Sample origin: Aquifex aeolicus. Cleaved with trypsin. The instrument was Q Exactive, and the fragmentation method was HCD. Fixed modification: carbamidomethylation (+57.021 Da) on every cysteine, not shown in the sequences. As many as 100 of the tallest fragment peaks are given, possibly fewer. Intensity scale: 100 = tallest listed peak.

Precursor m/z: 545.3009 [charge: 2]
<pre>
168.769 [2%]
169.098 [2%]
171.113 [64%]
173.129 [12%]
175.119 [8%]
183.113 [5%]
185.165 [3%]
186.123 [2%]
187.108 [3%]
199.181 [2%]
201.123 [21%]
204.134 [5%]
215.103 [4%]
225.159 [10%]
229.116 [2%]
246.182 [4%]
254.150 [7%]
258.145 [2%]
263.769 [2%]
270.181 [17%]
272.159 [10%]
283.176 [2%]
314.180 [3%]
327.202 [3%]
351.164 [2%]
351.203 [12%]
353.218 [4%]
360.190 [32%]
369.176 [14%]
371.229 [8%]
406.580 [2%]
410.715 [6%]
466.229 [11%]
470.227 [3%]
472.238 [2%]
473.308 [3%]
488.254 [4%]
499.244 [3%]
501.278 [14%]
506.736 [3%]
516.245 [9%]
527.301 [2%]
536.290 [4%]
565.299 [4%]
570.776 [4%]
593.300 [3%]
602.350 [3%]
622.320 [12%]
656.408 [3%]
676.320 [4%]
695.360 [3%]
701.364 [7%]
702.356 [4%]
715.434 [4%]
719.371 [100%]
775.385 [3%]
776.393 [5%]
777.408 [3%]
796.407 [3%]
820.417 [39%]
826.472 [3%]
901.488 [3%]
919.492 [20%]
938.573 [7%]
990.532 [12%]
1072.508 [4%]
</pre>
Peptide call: VAVTPGVDFGK
Reliability: 0.99
PTMs: none | Calculated monoisotopic mass: 1088.5866 Da | Precursor error: +0.6 ppm | Backbone bonds with an ion: 9 of 10 | Protein: Aminotransferase class I/II-fold pyridoxal phosphate-dependent enzyme (ENJ61_05190, A0A7C5L7C3) | Organism: Aquifex aeolicus
Ions assigned:
* 171.113 = b2
* 173.129 = int VT-CO
* 183.113 = int VT-H2O
* 186.123 = y2-H2O
* 187.108 = y2-NH3
* 201.123 = int VT
* 204.134 = y2
* 215.103 = int VD
* 254.150 = int PGV
* 270.181 = b3
* 272.159 = int AVT
* 351.203 = y3
* 353.218 = b4-H2O
* 360.190 = y7^2
* 369.176 = int PGVD
* 371.229 = b4
* 410.715 = y8^2
* 466.229 = y4
* 516.245 = int PGVDF
* 536.290 = precursor-H2O^2
* 565.299 = y5
* 622.320 = y6
* 701.364 = y7-H2O
* 719.371 = y7
* 820.417 = y8
* 919.492 = y9
* 990.532 = y10